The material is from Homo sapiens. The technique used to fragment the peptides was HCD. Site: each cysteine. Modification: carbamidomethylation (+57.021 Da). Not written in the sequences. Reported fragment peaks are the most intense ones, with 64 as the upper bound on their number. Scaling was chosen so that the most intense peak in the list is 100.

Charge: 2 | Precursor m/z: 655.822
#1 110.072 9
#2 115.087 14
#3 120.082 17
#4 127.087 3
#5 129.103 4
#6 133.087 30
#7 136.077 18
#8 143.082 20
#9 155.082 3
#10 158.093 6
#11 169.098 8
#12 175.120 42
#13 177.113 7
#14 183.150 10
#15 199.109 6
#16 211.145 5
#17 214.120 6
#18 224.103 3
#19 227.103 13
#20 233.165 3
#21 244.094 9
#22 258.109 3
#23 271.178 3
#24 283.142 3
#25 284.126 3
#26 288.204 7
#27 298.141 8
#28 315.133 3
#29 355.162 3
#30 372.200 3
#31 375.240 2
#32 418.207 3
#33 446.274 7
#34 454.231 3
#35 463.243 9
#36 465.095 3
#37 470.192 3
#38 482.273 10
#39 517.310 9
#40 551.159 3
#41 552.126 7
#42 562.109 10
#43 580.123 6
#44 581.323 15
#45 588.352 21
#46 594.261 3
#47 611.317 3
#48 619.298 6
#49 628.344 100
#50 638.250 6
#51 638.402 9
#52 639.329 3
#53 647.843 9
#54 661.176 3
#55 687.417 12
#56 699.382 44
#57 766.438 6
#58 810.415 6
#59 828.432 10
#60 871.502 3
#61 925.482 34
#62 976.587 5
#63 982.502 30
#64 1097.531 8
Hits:
1. AAADGPEAPLQDR: 0.99
Modified residues: none; Elemental formula: C54H87N17O21; Theoretical neutral mass: 1309.6262 Da; Intensity explained: 62%; Protein: Archaemetzincin-1 (AMZ1, Q400G9); Residues: 229-241
Identified fragments: {"y1 +R": 175.12, "y3 +QD": 418.21, "y5 +PL": 628.34, "y6 +A": 699.38, "y7 +E": 828.43, "y8 +P": 925.48, "y8^2": 463.24, "y9 +G": 982.50, "y10 +D": 1097.53, "b2 +AA": 143.08, "b3 +A": 214.12, "y1-NH3": 158.09, "y5-NH3": 611.32, "y7-H2O": 810.42, "b7-H2O": 594.26, "a2": 115.09, "GP-CO internal": 127.09, "GP internal": 155.08, "AP internal": 169.10, "PL-CO internal": 183.15, "PE-CO internal": 199.11, "PL internal": 211.15, "PE internal": 227.10, "QD internal": 244.09, "AAD internal": 258.11, "GPE internal": 284.13, "PEA internal": 298.14, "AADG internal": 315.13, "GPEA internal": 355.16, "PLQD internal": 454.23}